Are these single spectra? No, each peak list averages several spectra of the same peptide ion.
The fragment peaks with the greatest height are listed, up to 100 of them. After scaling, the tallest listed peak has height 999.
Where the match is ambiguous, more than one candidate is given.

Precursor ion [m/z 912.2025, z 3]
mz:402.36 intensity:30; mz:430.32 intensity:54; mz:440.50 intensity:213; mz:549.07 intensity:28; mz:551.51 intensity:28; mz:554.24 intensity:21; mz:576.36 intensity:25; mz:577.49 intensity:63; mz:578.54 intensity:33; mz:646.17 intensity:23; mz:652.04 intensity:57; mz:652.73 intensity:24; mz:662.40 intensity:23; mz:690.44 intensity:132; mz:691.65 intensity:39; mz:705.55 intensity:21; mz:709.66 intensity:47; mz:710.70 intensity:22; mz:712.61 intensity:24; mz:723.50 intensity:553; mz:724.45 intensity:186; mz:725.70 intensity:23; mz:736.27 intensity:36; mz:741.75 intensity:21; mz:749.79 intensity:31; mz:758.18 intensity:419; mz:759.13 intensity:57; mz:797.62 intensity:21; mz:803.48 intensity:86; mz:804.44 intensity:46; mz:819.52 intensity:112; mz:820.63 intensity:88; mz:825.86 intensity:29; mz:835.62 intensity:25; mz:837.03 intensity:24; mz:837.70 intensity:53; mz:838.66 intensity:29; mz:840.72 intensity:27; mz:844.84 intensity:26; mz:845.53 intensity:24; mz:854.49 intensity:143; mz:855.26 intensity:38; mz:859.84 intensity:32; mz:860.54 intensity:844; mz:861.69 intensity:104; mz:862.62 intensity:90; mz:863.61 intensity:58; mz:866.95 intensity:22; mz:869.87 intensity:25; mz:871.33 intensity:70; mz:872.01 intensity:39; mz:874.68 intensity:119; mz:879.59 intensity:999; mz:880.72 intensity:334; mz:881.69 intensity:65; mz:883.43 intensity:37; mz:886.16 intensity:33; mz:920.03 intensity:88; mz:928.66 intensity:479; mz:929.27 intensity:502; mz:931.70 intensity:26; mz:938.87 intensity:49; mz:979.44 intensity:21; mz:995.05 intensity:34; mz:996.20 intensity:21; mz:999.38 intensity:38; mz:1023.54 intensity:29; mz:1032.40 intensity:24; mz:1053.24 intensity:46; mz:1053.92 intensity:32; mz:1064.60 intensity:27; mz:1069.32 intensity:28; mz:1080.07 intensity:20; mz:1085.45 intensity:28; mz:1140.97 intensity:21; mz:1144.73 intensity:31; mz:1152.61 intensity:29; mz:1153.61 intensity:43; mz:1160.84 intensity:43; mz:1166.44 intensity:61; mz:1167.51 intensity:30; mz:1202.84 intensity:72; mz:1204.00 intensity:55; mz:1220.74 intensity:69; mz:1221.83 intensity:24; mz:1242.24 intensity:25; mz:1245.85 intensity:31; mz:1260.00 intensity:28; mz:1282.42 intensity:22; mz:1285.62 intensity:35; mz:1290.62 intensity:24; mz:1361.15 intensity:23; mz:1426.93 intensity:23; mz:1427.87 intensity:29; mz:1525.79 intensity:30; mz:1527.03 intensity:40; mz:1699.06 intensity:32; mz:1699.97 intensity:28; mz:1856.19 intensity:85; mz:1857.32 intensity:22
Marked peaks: 879.59 is y8, 860.54 is b6, 928.66 is b15++, 758.18 is b12++, 880.72 is y8 13C, 440.50 is y8++, 854.49 is b22+++, 690.44 is b4, 861.69 is b6 13C, 803.48 is b5, 1856.19 is b15, 1220.74 is y11, 577.49 is b3, 430.32 is b2, 804.44 is b5 13C, 931.70 is b7, 1221.83 is y11 13C, 1857.32 is b15 13C
Possible sequences: {"(+229.16)-TVFIIGATNRPDIIDPALLRPGR": "99%"}
Elemental formula: C121[13C]4H209N34[15N]O33
Theoretical neutral mass: 2733.5857 Da
Intensity explained: 50%

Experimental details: Sample species: Zea mays. Ions fragmented via CID. The fragment scans are low resolution (about ±0.5 m/z).